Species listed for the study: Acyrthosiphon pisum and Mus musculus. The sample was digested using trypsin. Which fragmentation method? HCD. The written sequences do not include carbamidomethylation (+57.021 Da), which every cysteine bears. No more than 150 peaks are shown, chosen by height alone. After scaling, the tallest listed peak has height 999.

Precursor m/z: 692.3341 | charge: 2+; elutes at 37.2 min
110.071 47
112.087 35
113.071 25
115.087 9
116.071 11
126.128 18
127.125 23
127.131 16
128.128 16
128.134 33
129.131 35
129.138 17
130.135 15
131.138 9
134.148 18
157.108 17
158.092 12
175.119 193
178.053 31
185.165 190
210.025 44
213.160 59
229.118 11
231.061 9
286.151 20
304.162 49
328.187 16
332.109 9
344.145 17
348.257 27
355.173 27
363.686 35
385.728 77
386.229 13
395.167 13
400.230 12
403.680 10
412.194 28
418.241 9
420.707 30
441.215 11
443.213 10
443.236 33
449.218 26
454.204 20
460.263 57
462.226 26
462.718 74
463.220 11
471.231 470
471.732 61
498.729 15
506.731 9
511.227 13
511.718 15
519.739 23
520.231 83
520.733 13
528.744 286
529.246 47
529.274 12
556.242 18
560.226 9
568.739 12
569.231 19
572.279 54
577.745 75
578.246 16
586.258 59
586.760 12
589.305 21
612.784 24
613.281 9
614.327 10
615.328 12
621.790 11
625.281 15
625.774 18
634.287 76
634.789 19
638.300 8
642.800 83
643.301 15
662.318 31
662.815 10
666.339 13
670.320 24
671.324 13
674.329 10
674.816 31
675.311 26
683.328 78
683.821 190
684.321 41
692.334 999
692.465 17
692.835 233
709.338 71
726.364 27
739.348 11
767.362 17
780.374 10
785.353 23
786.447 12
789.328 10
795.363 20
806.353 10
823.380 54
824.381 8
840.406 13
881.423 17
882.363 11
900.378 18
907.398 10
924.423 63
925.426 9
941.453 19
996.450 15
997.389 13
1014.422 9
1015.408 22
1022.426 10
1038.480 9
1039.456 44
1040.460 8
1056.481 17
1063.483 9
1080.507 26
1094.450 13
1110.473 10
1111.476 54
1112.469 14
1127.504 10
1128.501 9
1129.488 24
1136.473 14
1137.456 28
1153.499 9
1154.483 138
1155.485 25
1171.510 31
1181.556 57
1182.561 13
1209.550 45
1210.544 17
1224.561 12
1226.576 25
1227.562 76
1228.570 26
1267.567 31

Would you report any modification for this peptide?
No reportable modification.

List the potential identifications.
VLDDTNHERER [99%]

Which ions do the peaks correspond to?
p^2 = 692.334, y7^2 = 471.231, y8^2 = 528.744, p^2 isotope = 692.835, y1 = 175.119, a2 = 185.165, p-NH3^2 = 683.821, y9-NH3 = 1154.483, y10^2 = 642.800, y8-NH3^2 = 520.231, p-H2O^2 = 683.328, y10-NH3^2 = 634.287, y9-NH3^2 = 577.745, y7-NH3^2 = 462.718, y5-NH3 = 709.338, y7^2 isotope = 471.732, b2 = 213.160, y9^2 = 586.258, y3 = 460.263, a10 = 1181.556, y4-NH3 = 572.279, y6-NH3 = 823.380, y2 = 304.162, y8^2 isotope = 529.246, Imm-H = 110.071, b10 = 1209.550, y8-NH3 = 1039.456, p-NH3^2 isotope = 684.321, Imm-R-NH3 = 112.087, y5^2 = 363.686, y3-NH3 = 443.236, y9 = 1171.510, y10-NH3 = 1267.567, y6^2 = 420.707, y6-NH3^2 = 412.194, y5-NH3^2 = 355.173, y5 = 726.364, b9 = 1080.507, y7-H2O^2 = 462.226, y9-NH3 isotope = 1155.485, y8-H2O^2 = 519.739, y4 = 589.305, y2-H2O = 286.151, b7 = 795.363, y7 = 941.453, y10-NH3^2 isotope = 634.789, b10 isotope = 1210.544, y1-H2O = 157.108, y8 = 1056.481, int. LDD = 344.145, y9-NH3^2 isotope = 578.246, b3 = 328.187, y10^2 isotope = 643.301, a10 isotope = 1182.561, y8-NH3^2 isotope = 520.733, y6 = 840.406, y1-NH3 = 158.092, y9^2 isotope = 586.760, int. LD = 229.118, y7-NH3^2 isotope = 463.220, b4 = 443.213, int. DD = 231.061, b9-NH3 = 1063.483, int. DDT = 332.109, y9-H2O = 1153.499, y8-H2O = 1038.480, y6-NH3 isotope = 824.381, y8-NH3 isotope = 1040.460